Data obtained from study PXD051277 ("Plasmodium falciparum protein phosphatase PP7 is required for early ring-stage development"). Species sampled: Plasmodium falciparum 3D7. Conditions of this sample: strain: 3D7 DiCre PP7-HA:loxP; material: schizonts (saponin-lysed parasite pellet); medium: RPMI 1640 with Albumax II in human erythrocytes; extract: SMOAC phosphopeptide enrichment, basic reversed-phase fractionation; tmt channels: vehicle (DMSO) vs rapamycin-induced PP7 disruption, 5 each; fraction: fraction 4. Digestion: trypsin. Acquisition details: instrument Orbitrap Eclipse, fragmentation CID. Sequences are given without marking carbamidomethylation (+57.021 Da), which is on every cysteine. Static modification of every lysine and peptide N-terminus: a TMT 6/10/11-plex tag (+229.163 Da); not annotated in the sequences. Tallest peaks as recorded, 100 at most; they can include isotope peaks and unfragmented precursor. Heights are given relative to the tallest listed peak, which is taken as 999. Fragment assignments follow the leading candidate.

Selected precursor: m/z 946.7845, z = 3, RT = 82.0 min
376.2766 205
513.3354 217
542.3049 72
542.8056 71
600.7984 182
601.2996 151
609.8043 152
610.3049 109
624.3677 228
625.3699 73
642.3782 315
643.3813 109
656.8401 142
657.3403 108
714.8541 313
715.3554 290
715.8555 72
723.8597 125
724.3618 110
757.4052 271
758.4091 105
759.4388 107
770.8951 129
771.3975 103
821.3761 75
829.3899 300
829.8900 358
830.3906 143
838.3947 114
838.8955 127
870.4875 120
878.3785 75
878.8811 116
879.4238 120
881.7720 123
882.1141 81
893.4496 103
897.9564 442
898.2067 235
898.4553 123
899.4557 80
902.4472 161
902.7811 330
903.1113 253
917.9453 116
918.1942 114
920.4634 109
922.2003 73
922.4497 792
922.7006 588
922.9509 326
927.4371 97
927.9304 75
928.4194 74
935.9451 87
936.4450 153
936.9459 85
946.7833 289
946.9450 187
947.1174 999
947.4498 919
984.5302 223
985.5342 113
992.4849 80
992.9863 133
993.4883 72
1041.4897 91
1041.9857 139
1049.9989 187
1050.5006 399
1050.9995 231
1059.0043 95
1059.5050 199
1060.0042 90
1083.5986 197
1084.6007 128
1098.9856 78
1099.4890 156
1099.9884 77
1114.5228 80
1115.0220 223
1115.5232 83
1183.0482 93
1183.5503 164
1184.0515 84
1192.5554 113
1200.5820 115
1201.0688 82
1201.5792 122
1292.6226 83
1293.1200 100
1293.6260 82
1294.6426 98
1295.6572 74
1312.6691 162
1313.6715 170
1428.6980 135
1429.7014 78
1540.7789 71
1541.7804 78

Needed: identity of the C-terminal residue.
Lysine (K).

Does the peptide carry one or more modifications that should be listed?
Yes, it bears phosphorylation on S6.

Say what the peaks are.
y1 +K at 376.28 | y2 +H at 513.34 | y3 +E at 642.38 | y4 +D at 757.41 | y5 +L at 870.49 | y6 +N at 984.53 | y7 +V at 1083.60 | y7++ at 542.30 | y9 +ND at 1312.67 | y9++ at 656.84 | y11 +LD at 1540.78 | y11++ at 770.90 | b4 at 759.44 | b7 +QS[Phospho]E at 1183.55 | b12++ at 878.38 | b16++ at 1098.99 | y3-H2O at 624.37 | y14-H3PO4++ at 927.44 | b8-H3PO4 at 1200.58 | b8-H3PO4++ at 600.80 | b9-H3PO4 at 1313.67 | b10-H3PO4 at 1428.70 | b10-H3PO4++ at 714.85 | b12-H3PO4++ at 829.39 | b14-H3PO4++ at 935.95 | b15-H3PO4++ at 992.48 | b16-H3PO4++ at 1050.00 | b17-H3PO4++ at 1114.52 | b18-H3PO4++ at 1183.05 | parent+++ at 946.78 | y7++ isotope at 542.81 | b8-H3PO4++ isotope at 601.30 | y3-H2O isotope at 625.37 | y3 isotope at 643.38 | y9++ isotope at 657.34 | b10-H3PO4++ isotope at 715.36 | b10-H3PO4++ 2nd isotope at 715.86 | y4 isotope at 758.41 | y11++ isotope at 771.40 | b12-H3PO4++ isotope at 829.89 | b12-H3PO4++ 2nd isotope at 830.39 | b12++ isotope at 878.88 | b14-H3PO4++ isotope at 936.45 | b14-H3PO4++ 2nd isotope at 936.95 | y6 isotope at 985.53 | b15-H3PO4++ isotope at 992.99 | b15-H3PO4++ 2nd isotope at 993.49 | b16-H3PO4++ isotope at 1050.50 | b16-H3PO4++ 2nd isotope at 1051.00 | y7 isotope at 1084.60 | b16++ isotope at 1099.49 | b16++ 2nd isotope at 1099.99 | b8-H3PO4 isotope at 1201.58 | b10-H3PO4 isotope at 1429.70 | y11 isotope at 1541.78

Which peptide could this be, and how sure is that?
MRLEQS[Phospho]EDLDNDVNLDEHK, secure

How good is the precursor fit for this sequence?
By calculation the m/z is 946.7842, which means an error of +0.3 ppm.

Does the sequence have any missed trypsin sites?
Yes; the enzyme missed 1, after R2.